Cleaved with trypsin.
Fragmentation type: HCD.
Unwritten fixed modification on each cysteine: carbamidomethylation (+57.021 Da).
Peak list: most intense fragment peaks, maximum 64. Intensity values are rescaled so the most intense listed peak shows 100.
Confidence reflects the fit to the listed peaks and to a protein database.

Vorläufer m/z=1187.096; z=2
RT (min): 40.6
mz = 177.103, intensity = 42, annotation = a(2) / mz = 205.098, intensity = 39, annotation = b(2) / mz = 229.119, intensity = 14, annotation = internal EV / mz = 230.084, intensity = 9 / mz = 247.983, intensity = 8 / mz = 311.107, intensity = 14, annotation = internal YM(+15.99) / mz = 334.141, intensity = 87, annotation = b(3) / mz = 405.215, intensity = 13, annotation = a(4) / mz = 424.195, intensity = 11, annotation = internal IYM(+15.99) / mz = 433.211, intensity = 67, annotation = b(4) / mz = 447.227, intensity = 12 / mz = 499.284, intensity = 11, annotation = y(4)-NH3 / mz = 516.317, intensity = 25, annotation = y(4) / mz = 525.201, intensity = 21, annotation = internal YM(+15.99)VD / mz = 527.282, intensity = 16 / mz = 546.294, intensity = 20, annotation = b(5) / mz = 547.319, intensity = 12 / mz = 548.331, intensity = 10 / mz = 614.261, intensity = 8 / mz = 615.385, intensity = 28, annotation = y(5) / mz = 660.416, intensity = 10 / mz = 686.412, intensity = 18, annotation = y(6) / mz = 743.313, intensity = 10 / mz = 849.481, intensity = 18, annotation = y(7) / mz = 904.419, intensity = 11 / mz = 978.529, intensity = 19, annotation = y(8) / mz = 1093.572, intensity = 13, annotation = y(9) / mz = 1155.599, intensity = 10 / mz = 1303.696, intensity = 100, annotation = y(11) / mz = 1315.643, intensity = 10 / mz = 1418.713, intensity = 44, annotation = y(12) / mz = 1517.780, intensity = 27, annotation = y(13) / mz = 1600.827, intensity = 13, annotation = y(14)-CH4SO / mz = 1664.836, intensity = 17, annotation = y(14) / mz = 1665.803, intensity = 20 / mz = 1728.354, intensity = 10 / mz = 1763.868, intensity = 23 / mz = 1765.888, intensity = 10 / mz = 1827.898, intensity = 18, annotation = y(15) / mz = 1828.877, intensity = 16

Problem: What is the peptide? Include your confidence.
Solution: GFEVIYM(+15.99)VDPIDEYAVQQLK
Confidence: confident
Alternative assignments: none found

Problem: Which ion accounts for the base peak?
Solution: The peak at m/z 1303.696 is the ion y(11), which here means the last 11 residues (PIDEYAVQQLK), charge 1+.

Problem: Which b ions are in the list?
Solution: b2, b3, b4 and b5.

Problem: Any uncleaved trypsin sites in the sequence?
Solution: No missed cleavages.